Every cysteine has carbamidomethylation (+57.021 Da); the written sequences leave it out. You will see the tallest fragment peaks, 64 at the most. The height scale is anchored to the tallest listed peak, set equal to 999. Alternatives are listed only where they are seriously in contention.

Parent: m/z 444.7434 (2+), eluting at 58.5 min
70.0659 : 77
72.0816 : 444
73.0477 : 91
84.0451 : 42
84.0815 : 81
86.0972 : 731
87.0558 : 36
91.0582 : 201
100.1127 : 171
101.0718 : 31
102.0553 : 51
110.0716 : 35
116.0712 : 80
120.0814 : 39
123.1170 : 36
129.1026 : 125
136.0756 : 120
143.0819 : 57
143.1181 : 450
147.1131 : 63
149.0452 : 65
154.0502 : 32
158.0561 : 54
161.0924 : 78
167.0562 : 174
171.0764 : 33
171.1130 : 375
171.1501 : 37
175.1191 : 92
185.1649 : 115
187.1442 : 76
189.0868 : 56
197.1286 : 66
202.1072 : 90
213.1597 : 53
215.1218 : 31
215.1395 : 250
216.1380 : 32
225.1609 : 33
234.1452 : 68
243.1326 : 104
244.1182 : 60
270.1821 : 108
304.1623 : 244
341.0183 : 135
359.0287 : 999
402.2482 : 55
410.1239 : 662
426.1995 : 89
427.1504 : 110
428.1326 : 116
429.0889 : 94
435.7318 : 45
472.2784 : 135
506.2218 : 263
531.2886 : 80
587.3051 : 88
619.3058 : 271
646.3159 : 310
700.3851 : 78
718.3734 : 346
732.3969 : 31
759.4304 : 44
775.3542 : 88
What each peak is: 175.12 y1 +R; 304.16 y2 +E; 506.22 y4 +SD; 619.31 y5 +I; 718.37 y6 +V; 171.11 b2 +AV; 270.18 b3 +V; 143.12 a2; 72.08 immonium V; 84.05 immonium E-H2O; 86.10 immonium L/I; 102.06 immonium E
Peptide: AVVISDER
Probability correct: 98%
Mods: none | Molecular formula: C37H65N11O14 | Calculated monoisotopic mass: 887.4712 Da | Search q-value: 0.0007 | Taxon: Saccharomyces cerevisiae | Observed mass: 887.472 Da | Stretches of unproven order: A1-V2, S5-D6

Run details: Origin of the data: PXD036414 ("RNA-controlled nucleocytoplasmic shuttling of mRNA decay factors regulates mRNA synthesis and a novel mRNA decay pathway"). The sample under study is from Saccharomyces cerevisiae. The study asks how nucleocytoplasmic shuttling of the yeast mRNA decay factor Xrn1, imported by the karyopherin Kap120 through two nuclear localization sequences, controls mRNA synthesis and decay. Proteomics runs profile the interactome of FLAG-tagged Xrn1 purified from yeast. Experimental condition: treatment: anti-FLAG pull-down (bait Xrn1-FLAG); extract: SDS-PAGE in-gel tryptic digest. Digestion: trypsin. For these measurements the instrument was Q Exactive and fragmentation was done by HCD.